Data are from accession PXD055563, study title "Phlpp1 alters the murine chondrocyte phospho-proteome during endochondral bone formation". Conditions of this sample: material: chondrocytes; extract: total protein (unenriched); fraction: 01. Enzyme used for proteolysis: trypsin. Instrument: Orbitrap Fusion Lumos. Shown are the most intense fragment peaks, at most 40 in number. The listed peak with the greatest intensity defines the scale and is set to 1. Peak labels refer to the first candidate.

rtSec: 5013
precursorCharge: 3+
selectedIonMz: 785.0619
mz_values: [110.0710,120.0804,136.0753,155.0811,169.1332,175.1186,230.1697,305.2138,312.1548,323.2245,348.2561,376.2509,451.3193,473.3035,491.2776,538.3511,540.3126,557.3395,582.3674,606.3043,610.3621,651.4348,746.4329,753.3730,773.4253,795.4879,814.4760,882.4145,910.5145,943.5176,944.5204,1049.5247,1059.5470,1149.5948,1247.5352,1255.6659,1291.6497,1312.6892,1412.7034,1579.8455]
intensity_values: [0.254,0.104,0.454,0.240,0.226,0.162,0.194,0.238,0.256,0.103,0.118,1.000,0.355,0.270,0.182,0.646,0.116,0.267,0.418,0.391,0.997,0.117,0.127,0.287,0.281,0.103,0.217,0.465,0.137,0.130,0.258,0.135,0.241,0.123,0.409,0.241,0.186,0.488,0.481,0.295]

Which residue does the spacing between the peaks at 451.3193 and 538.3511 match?
Taking the difference yields 87.0318, in agreement with serine (S), residue mass 87.0320.

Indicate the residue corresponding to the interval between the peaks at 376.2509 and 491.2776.
The step is 115.0267; aspartate (D) has residue mass 115.0269 and matches it.

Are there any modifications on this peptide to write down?
Yes. Mods: a TMTpro tag on the N-terminus, deamidation on N3 and a TMTpro tag on K16.

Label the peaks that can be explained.
451.32 y1
538.35 y2
651.43 y3
795.49 y5
910.51 y6
376.25 b1
491.28 b2
606.30 b3
753.37 b4
882.41 b5
1247.54 b8
348.26 a1
312.15 int(DPV)
120.08 immonium F
136.08 immonium Y
305.21 tag ion

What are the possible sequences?
  (tmtpro)-ADN(deam)FEYSDPVDGSISK(tmtpro) [99%]

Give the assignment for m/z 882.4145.
m/z 882.4145 is identified as b5, representing the first 5 residues (ADNFE), charge 1+.